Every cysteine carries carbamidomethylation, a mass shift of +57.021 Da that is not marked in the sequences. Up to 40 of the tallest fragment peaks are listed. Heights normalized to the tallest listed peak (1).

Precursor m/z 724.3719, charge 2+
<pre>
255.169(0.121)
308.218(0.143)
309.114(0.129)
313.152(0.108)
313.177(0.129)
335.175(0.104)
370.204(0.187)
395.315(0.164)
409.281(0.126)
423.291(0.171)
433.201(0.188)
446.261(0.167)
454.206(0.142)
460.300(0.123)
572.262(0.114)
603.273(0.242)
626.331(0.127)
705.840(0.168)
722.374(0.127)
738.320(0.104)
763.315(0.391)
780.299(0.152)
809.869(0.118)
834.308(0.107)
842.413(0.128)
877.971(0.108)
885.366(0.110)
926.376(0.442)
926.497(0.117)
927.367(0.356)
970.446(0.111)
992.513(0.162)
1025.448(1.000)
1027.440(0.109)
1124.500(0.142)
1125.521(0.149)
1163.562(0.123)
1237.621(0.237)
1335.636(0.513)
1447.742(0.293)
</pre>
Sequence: IPLVVYGCQNER
Confidence: 90%
Mods: only the fixed ones | Theoretical neutral mass: 1446.7289 Da | Mass error: +0.2 ppm | Matched intensity: 36% | Taxon: Mus musculus | Observed mass: 1446.729 Da | Stretches of unproven order: I1-P2, G7-R12
Interpreted peaks:
409.281 internal-PLVV
423.291 b4
763.315 y6
926.376 y7
1025.448 y8
1124.500 y9
1237.621 y10
1447.742 precursor

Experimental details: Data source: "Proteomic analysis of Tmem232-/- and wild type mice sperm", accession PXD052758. Species: Mus musculus. Sample details: material: sperm from caudal epididymis; time: 8 weeks old; multiplexed genotypes: Tmem232 knockout and wild type. Peptides were generated by digestion with trypsin. Acquired on timsTOF Pro. The software merged each recognised isotope cluster into one peak at charge 1.